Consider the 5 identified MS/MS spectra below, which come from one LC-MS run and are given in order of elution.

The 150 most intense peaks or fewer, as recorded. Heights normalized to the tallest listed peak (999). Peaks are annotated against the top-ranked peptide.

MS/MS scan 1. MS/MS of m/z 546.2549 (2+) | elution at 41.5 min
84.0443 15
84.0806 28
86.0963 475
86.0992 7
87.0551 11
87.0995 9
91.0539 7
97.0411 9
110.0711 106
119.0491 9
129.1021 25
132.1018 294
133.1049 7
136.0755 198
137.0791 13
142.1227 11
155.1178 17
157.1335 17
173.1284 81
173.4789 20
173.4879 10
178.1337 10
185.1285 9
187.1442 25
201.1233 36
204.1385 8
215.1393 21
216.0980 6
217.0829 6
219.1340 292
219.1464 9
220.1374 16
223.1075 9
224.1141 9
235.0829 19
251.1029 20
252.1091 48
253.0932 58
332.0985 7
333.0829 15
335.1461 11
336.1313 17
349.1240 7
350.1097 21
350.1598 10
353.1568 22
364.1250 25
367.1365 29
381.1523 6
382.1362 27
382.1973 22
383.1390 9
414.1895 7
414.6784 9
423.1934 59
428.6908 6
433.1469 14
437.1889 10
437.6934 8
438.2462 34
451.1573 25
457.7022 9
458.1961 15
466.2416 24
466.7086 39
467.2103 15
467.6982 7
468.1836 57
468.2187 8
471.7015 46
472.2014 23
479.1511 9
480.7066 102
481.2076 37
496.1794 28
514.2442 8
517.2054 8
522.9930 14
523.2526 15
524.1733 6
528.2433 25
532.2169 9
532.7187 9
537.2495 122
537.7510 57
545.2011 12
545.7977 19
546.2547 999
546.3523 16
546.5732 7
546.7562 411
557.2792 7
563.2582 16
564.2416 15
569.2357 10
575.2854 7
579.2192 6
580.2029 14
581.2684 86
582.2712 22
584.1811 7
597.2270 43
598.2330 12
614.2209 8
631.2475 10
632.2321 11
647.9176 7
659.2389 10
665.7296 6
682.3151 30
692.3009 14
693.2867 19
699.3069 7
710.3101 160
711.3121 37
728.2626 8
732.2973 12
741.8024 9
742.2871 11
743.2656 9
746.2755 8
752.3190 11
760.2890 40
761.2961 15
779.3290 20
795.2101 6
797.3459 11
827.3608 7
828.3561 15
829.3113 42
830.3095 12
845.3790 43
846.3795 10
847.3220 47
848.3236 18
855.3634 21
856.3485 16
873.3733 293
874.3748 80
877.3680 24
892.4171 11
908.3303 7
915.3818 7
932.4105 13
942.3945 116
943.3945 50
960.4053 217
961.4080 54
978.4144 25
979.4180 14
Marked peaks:
| m/z | ion |
|---|---|
| 84.0443 | imm(E-H2O) |
| 86.0963 | imm(L/I) |
| 87.0551 | imm(N) |
| 87.0995 | imm(L/I) iso1 |
| 110.0711 | imm(H) |
| 132.1018 | y1 |
| 133.1049 | y1 iso1 |
| 136.0755 | imm(Y) |
| 137.0791 | imm(Y) iso1 |
| 187.1442 | a2 |
| 201.1233 | y2-H2O |
| 215.1393 | b2 |
| 216.0980 | int(TN) |
| 219.1340 | y2 |
| 220.1374 | y2 iso1 |
| 223.1075 | int(YS-CO) |
| 224.1141 | int(NH-CO) |
| 251.1029 | int(YS) |
| 252.1091 | int(NH) |
| 253.0932 | int(HD) |
| 335.1461 | int(TNH-H2O) |
| 353.1568 | int(TNH) |
| 364.1250 | int(HDE-H2O) |
| 367.1365 | int(NHD) |
| 382.1362 | int(HDE) |
| 382.1973 | y3 |
| 383.1390 | int(HDE) iso1 |
| 437.1889 | b7++ |
| 437.6934 | b7++ iso1 |
| 438.2462 | a4 |
| 466.2416 | b4 |
| 468.1836 | int(TNHD) |
| 471.7015 | b8-H2O++ |
| 472.2014 | b8-H2O++ iso1 |
| 480.7066 | b8++ |
| 481.2076 | b8++ iso1 |
| 496.1794 | int(NHDE) |
| 537.2495 | parent-H2O++ |
| 537.7510 | parent-H2O++ iso1 |
| 545.2011 | int(HDEY) |
| 546.2547 | parent++ |
| 546.7562 | parent++ iso1 |
| 563.2582 | b5-H2O |
| 564.2416 | b5-NH3 |
| 581.2684 | b5 |
| 582.2712 | b5 iso1 |
| 682.3151 | a6 |
| 692.3009 | b6-H2O |
| 693.2867 | b6-NH3 |
| 710.3101 | b6 |
| 711.3121 | b6 iso1 |
| 845.3790 | a7 |
| 846.3795 | a7 iso1 |
| 855.3634 | b7-H2O |
| 856.3485 | b7-NH3 |
| 873.3733 | b7 |
| 874.3748 | b7 iso1 |
| 877.3680 | y7 |
| 932.4105 | a8 |
| 942.3945 | b8-H2O |
| 943.3945 | b8-H2O iso1 |
| 960.4053 | b8 |
| 961.4080 | b8 iso1 |
| 978.4144 | y8 |
| 979.4180 | y8 iso1 |
Interpretation: ITNHDEYSL (99%)
Calculated monoisotopic mass: 1090.4931 Da | Bond coverage: 7 of 8 | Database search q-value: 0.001 | From protein: Talin-1 (TLN1, Q9Y490) | Protein's organism: Homo sapiens | Residues whose order the peaks leave open: N3-H4

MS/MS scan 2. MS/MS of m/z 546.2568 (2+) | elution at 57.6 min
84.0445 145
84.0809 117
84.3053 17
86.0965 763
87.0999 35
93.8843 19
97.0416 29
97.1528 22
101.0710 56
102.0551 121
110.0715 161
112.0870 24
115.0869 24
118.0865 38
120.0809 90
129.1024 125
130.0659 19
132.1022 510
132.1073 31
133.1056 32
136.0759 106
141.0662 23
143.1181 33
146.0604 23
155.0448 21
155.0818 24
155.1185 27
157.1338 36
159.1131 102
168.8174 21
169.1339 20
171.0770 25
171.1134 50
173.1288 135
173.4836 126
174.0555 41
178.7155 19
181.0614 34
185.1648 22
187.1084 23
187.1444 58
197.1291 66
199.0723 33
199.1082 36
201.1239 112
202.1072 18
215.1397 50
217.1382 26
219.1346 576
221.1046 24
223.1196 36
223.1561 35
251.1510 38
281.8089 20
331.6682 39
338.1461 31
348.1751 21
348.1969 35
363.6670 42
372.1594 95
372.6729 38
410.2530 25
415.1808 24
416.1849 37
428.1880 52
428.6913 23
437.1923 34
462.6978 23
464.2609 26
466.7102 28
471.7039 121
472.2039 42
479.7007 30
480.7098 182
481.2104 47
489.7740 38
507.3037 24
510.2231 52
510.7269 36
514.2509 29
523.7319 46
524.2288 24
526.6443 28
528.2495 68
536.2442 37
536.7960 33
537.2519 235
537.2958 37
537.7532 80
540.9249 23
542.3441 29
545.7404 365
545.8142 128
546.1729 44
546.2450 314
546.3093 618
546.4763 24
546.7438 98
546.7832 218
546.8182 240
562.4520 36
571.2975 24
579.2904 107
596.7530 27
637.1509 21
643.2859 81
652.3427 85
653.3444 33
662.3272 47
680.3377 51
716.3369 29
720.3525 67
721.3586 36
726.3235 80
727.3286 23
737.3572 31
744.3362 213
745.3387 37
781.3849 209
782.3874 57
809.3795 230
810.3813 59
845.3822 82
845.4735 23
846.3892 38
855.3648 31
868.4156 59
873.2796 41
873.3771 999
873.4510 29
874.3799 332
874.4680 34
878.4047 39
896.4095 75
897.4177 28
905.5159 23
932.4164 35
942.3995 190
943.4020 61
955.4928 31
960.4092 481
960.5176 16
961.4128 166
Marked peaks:
| m/z | ion |
|---|---|
| 84.0445 | a1 |
| 86.0965 | imm(L/I) |
| 87.0999 | imm(L/I) iso1 |
| 101.0710 | imm(Q) |
| 102.0551 | imm(E) |
| 112.0870 | imm(R-NH3) |
| 132.1022 | y1 |
| 133.1056 | y1 iso1 |
| 197.1291 | a2 |
| 201.1239 | y2-H2O |
| 219.1346 | y2 |
| 348.1751 | y3 |
| 363.6670 | b6-H2O++ |
| 372.1594 | b3 |
| 372.6729 | b6++ |
| 428.1880 | b7-H2O++ |
| 428.6913 | b7-H2O++ iso1 |
| 437.1923 | b7++ |
| 464.2609 | b4-CH4SO |
| 471.7039 | b8-H2O++ |
| 472.2039 | b8-H2O++ iso1 |
| 480.7098 | b8++ |
| 481.2104 | b8++ iso1 |
| 537.2519 | parent-H2O++ |
| 537.7532 | parent-H2O++ iso1 |
| 579.2904 | b5-CH4SO |
| 643.2859 | b5 |
| 680.3377 | b6-CH4SO |
| 716.3369 | a6 |
| 720.3525 | y6 |
| 721.3586 | y6 iso1 |
| 726.3235 | b6-H2O |
| 727.3286 | b6-H2O iso1 |
| 744.3362 | b6 |
| 745.3387 | b6 iso1 |
| 809.3795 | b7-CH4SO |
| 810.3813 | b7-CH4SO iso1 |
| 845.3822 | a7 |
| 846.3892 | a7 iso1 |
| 855.3648 | b7-H2O |
| 873.3771 | b7 |
| 874.3799 | b7 iso1 |
| 896.4095 | b8-CH4SO |
| 897.4177 | b8-CH4SO iso1 |
| 932.4164 | a8 |
| 942.3995 | b8-H2O |
| 943.4020 | b8-H2O iso1 |
| 960.4092 | b8 |
| 961.4128 | b8 iso1 |
Interpretation: (-17.03)-QLM(+15.99)RDTESL (99%)
Calculated monoisotopic mass: 1090.4965 Da | Bond coverage: 5 of 8 | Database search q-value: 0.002 | From protein: Antiviral innate immune response receptor RIG-I (RIGI, O95786) | Protein's organism: Homo sapiens | Residues whose order the peaks leave open: Q1-M3, R4-D5

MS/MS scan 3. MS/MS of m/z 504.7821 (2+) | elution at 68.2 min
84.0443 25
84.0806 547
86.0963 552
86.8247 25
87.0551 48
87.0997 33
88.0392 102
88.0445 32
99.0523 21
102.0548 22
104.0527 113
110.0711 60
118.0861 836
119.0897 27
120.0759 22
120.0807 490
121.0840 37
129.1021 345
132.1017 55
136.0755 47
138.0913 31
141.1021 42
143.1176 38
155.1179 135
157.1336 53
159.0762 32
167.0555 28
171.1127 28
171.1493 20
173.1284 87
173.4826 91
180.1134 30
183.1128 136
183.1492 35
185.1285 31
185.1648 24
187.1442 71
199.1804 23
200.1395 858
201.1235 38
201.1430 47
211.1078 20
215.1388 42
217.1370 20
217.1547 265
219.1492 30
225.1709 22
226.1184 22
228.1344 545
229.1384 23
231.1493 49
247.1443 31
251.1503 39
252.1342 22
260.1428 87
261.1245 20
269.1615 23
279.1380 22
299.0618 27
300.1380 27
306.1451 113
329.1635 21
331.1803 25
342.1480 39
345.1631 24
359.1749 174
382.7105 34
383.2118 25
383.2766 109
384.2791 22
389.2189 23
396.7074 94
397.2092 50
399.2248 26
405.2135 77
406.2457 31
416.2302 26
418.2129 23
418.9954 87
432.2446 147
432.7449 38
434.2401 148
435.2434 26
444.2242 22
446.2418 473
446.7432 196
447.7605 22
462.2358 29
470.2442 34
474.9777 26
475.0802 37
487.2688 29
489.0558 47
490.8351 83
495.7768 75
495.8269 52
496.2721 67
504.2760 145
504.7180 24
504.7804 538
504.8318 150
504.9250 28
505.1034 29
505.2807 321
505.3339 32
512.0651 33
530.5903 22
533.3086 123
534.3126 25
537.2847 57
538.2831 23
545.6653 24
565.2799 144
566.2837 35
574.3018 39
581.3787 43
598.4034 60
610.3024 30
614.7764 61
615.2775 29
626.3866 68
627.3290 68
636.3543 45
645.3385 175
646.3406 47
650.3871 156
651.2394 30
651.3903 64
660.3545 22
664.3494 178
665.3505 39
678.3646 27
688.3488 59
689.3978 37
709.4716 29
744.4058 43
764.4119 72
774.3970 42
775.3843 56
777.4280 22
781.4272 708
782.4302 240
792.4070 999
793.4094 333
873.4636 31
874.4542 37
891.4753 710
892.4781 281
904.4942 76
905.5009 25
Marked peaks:
| m/z | ion |
|---|---|
| 84.0806 | imm(K-NH3) |
| 86.0963 | imm(L/I) |
| 87.0551 | a1 |
| 87.0997 | imm(L/I) iso1 |
| 104.0527 | imm(M) |
| 118.0861 | y1 |
| 119.0897 | y1 iso1 |
| 120.0807 | imm(F) |
| 121.0840 | imm(F) iso1 |
| 159.0762 | int(SA) |
| 200.1395 | a2 |
| 201.1430 | a2 iso1 |
| 211.1078 | b2-NH3 |
| 217.1547 | y2 |
| 219.1492 | int(FV-CO) |
| 228.1344 | b2 |
| 229.1384 | b2 iso1 |
| 247.1443 | int(FV) |
| 260.1428 | int(MK) |
| 279.1380 | b5-NH3++ |
| 306.1451 | int(SAF) |
| 331.1803 | a3 |
| 342.1480 | b3-NH3 |
| 359.1749 | b3 |
| 396.7074 | b7++ |
| 397.2092 | b7++ iso1 |
| 405.2135 | int(SAFV) |
| 418.2129 | int(MKSA) |
| 434.2401 | int(KSAF) |
| 435.2434 | int(KSAF) iso1 |
| 446.2418 | b8++ |
| 446.7432 | b8++ iso1 |
| 447.7605 | y8++ |
| 470.2442 | b4-NH3 |
| 487.2688 | b4 |
| 495.7768 | parent-H2O++ |
| 496.2721 | parent-NH3++ |
| 504.7804 | parent++ |
| 574.3018 | b5 |
| 627.3290 | b6-H2O |
| 645.3385 | b6 |
| 646.3406 | b6 iso1 |
| 650.3871 | y6 |
| 651.3903 | y6 iso1 |
| 764.4119 | a7 |
| 774.3970 | b7-H2O |
| 775.3843 | b7-NH3 |
| 781.4272 | y7 |
| 782.4302 | y7 iso1 |
| 792.4070 | b7 |
| 793.4094 | b7 iso1 |
| 873.4636 | b8-H2O |
| 874.4542 | b8-NH3 |
| 891.4753 | b8 |
| 892.4781 | b8 iso1 |
Interpretation: NLMKSAFVV (99%)
Calculated monoisotopic mass: 1007.5474 Da | Bond coverage: 8 of 8 | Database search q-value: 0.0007 | From protein: Signal transducer and activator of transcription 3 (STAT3, P40763) | Protein's organism: Homo sapiens | Residues whose order the peaks leave open: none

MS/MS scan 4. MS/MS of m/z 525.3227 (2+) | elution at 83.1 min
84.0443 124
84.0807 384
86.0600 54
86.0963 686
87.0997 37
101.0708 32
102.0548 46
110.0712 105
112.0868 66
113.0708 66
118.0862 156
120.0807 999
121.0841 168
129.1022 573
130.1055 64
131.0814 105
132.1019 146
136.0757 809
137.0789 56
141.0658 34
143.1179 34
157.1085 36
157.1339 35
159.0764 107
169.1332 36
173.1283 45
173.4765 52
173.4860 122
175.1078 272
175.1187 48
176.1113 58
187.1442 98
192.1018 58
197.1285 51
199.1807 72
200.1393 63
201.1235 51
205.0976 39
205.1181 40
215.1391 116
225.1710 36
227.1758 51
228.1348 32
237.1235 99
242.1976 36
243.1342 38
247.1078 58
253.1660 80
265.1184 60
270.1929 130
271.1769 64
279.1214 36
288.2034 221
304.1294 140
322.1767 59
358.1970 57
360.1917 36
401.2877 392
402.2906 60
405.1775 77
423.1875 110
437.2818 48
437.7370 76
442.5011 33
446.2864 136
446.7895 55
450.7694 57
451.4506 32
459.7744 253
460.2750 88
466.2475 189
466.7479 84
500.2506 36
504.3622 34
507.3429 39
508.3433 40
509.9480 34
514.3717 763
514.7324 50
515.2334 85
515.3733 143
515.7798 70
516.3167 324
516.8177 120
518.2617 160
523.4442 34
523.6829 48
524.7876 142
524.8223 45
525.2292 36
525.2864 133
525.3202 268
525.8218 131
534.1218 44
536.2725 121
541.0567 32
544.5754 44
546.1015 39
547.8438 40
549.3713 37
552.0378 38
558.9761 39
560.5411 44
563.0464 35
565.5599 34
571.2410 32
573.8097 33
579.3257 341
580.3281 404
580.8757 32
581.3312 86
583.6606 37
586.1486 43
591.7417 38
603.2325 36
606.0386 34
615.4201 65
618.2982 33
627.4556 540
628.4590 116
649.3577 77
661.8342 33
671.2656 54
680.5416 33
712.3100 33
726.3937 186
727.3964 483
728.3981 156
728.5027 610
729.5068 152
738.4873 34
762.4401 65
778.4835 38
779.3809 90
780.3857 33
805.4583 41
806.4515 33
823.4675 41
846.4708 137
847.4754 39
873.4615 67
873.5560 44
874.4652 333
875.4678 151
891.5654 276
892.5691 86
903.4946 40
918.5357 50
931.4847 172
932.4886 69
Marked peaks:
| m/z | ion |
|---|---|
| 86.0963 | imm(L/I) |
| 87.0997 | imm(L/I) iso1 |
| 112.0868 | imm(R-NH3) |
| 131.0814 | a2 |
| 132.1019 | y1 |
| 136.0757 | imm(Y) |
| 137.0789 | imm(Y) iso1 |
| 141.0658 | b2-H2O |
| 159.0764 | b2 |
| 187.1442 | int(TL-CO) |
| 197.1285 | int(TL-H2O) |
| 199.1807 | int(LI-CO) |
| 215.1391 | int(TL) |
| 227.1758 | int(LI) |
| 237.1235 | int(TY-CO) |
| 247.1078 | int(TY-H2O) |
| 265.1184 | int(TY) |
| 271.1769 | y2-NH3 |
| 288.2034 | y2 |
| 304.1294 | b3-H2O |
| 401.2877 | y3 |
| 402.2906 | y3 iso1 |
| 405.1775 | b4-H2O |
| 423.1875 | b4 |
| 437.2818 | y7-H2O++ |
| 446.2864 | y7++ |
| 446.7895 | y7++ iso1 |
| 450.7694 | b8-H2O++ |
| 459.7744 | b8++ |
| 460.2750 | b8++ iso1 |
| 514.3717 | y4 |
| 515.3733 | y4 iso1 |
| 516.3167 | parent-H2O++ |
| 516.8177 | parent-H2O++ iso1 |
| 518.2617 | b5-H2O |
| 525.3202 | parent++ |
| 525.8218 | parent++ iso1 |
| 536.2725 | b5 |
| 627.4556 | y5 |
| 628.4590 | y5 iso1 |
| 649.3577 | b6 |
| 728.5027 | y6 |
| 729.5068 | y6 iso1 |
| 762.4401 | b7 |
| 873.5560 | y7-H2O |
| 891.5654 | y7 |
| 892.5691 | y7 iso1 |
| 918.5357 | b8 |
Interpretation: GTYTLIIRL (99%)
Calculated monoisotopic mass: 1048.6281 Da | Bond coverage: 7 of 8 | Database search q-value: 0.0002 | From protein: 26S proteasome non-ATPase regulatory subunit 3 (PSMD3, O43242) | Protein's organism: Homo sapiens | Residues whose order the peaks leave open: G1-T2
Likely interfering peptide: RLPPDFFGV/2 at m/z 524.29, with y1 118.0862, y2 175.1078, b2 270.1929, y3 322.1767, b5 579.3257, b6 726.3937, b7 873.4615

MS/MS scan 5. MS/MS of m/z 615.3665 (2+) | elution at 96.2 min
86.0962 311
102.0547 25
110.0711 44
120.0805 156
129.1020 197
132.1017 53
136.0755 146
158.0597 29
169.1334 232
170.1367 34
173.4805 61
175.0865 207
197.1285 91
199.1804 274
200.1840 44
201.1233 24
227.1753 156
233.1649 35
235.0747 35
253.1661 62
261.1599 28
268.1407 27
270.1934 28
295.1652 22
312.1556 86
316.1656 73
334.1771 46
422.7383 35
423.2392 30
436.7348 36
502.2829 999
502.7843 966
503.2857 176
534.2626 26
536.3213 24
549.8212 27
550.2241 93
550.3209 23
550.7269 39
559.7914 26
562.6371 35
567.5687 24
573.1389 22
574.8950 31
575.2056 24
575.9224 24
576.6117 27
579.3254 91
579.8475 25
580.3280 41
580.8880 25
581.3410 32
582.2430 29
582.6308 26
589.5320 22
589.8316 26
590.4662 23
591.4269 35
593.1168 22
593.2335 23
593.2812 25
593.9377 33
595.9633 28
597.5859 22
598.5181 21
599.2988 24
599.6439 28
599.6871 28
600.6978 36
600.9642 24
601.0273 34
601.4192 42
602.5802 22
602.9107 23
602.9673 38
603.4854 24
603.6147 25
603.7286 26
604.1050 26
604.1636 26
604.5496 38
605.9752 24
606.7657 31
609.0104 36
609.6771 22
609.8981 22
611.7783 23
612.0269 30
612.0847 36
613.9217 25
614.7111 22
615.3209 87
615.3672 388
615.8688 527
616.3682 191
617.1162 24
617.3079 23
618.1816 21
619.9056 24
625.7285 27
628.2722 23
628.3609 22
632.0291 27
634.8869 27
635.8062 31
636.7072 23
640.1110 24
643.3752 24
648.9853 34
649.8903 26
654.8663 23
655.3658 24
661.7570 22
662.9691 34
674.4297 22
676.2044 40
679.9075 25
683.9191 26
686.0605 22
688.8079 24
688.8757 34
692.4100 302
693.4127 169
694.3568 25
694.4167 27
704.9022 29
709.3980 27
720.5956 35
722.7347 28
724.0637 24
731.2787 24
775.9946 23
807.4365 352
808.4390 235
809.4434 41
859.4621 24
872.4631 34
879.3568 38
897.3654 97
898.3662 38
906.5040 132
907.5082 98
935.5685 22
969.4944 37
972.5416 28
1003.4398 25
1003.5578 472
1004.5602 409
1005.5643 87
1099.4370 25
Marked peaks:
| m/z | ion |
|---|---|
| 86.0962 | imm(L/I) |
| 132.1017 | y1 |
| 136.0755 | imm(Y) |
| 169.1334 | int(PV-CO) |
| 170.1367 | int(PV-CO) iso1 |
| 197.1285 | int(PV) |
| 199.1804 | a2 |
| 200.1840 | a2 iso1 |
| 227.1753 | b2 |
| 270.1934 | int(IR) |
| 295.1652 | y2 |
| 312.1556 | int(PVD) |
| 502.2829 | y8++ |
| 502.7843 | y8++ iso1 |
| 503.2857 | y8++ iso2 |
| 549.8212 | b9++ |
| 550.3209 | b9++ iso1 |
| 579.3254 | y4 |
| 580.3280 | y4 iso1 |
| 581.3410 | int(PVDIR) |
| 615.3672 | parent++ |
| 615.8688 | parent++ iso1 |
| 616.3682 | parent++ iso2 |
| 692.4100 | y5 |
| 693.4127 | y5 iso1 |
| 694.4167 | y5 iso2 |
| 709.3980 | int(PVDIRQ) |
| 807.4365 | y6 |
| 808.4390 | y6 iso1 |
| 809.4434 | y6 iso2 |
| 906.5040 | y7 |
| 907.5082 | y7 iso1 |
| 935.5685 | b8 |
| 1003.5578 | y8 |
| 1004.5602 | y8 iso1 |
| 1005.5643 | y8 iso2 |
Interpretation: LLPVDIRQYL (99%)
Calculated monoisotopic mass: 1228.7180 Da | Bond coverage: 7 of 9 | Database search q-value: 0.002 | From protein: Signal transducer and activator of transcription 2 (STAT2, P52630) | Protein's organism: Homo sapiens | Residues whose order the peaks leave open: R7-Q8

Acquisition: Species: Homo sapiens. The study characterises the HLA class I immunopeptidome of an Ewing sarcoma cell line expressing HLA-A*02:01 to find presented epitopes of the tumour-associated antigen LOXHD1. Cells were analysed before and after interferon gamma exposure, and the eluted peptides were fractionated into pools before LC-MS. Recorded for this sample: run type: fraction series; strain: SK-N-MC expressing HLA-A*02:01; material: cells; health: Ewing sarcoma; treatment: interferon gamma; dose: 100 IU/mL; time: 24 h; extract: HLA class I peptides (bb7.2 immunoprecipitation); fraction: 5. The peptides were analyzed without enzymatic digestion. Tandem mass spectra were obtained on Orbitrap Fusion by means of HCD fragmentation.